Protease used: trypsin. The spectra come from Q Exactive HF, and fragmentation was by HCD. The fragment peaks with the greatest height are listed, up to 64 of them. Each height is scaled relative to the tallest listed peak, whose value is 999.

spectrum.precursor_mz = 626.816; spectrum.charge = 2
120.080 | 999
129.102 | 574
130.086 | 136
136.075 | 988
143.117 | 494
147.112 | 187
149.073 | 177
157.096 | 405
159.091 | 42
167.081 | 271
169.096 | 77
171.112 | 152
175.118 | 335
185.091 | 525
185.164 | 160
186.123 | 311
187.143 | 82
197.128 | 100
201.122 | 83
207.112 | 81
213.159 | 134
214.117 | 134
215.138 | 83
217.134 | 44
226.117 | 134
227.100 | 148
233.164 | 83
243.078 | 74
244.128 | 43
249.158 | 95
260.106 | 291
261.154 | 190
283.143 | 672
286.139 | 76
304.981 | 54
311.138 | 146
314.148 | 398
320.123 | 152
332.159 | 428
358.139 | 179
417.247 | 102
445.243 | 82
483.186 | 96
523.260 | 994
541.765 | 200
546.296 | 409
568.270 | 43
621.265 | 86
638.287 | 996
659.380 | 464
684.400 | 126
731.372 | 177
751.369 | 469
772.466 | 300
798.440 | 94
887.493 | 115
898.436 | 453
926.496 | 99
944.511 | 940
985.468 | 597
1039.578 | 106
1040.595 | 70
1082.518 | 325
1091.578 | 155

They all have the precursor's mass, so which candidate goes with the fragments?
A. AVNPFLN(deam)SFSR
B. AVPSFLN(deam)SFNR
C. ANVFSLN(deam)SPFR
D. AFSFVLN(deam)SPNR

AVPSFLN(deam)SFNR, choice B.

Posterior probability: 0.95
Annotated peaks:
- imm. F, 120.08
- a(2), 143.12
- b(2), 171.11
- y(1), 175.12
- y(5)-NH3^2, 311.14
- int(PSF-H2O), 314.15
- int(PSF), 332.16
- int(PSFL), 445.24
- y(4), 523.26
- y(9)^2, 541.77
- y(5)-NH3, 621.27
- y(5), 638.29
- y(6), 751.37
- y(7), 898.44
- y(8), 985.47
- y(9), 1082.52